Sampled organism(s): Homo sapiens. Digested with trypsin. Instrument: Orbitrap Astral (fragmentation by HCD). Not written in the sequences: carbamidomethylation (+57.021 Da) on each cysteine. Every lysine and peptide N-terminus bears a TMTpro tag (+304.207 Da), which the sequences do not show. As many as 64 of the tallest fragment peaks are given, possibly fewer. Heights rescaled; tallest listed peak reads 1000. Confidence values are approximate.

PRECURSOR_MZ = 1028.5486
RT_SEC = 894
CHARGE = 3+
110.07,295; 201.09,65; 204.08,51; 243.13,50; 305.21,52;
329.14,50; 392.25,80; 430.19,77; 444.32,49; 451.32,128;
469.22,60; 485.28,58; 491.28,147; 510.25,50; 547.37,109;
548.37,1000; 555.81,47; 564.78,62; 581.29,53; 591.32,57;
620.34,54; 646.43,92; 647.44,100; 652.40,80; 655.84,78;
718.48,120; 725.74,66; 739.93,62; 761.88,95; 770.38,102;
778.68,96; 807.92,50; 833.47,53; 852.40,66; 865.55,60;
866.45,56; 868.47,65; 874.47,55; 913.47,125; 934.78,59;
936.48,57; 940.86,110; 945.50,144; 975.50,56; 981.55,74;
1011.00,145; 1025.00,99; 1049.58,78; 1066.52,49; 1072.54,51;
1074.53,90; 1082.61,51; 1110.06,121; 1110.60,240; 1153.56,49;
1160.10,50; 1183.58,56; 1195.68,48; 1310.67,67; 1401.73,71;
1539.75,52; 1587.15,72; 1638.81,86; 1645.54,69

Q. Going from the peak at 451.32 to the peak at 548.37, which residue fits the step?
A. gap=97.05; residue=proline (P); residue mass=97.05

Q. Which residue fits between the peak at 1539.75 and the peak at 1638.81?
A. Peak-to-peak difference 99.06; matches valine (V), residue mass 99.07.

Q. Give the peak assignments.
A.
451.32 → y1+
548.37 → y2+
647.44 → y3+
718.48 → y4+
865.55 → y5+
1195.68 → y8+
392.25 → b1+
652.40 → b3+
868.47 → b5+
981.55 → b6+
1110.60 → b7+
1310.67 → b9+
1539.75 → b11+
1638.81 → b12+
1025.00 → b15++
1074.53 → b16++
1110.06 → b17++
1183.58 → b18++
936.48 → b14-NH3++
201.09 → int(EA)
243.13 → int(LE)
329.14 → int(NDV)
510.25 → int(VLHC)
110.07 → imm H
305.21 → intact tag

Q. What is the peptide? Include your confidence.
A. SLFTDLEAENDVLHCVAFAVPK
Estimated confidence: 99%

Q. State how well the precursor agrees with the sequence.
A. The calculated m/z is 1028.5504, so the error is -1.8 ppm.

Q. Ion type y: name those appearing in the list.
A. y1, y2, y3, y4, y5 and y8.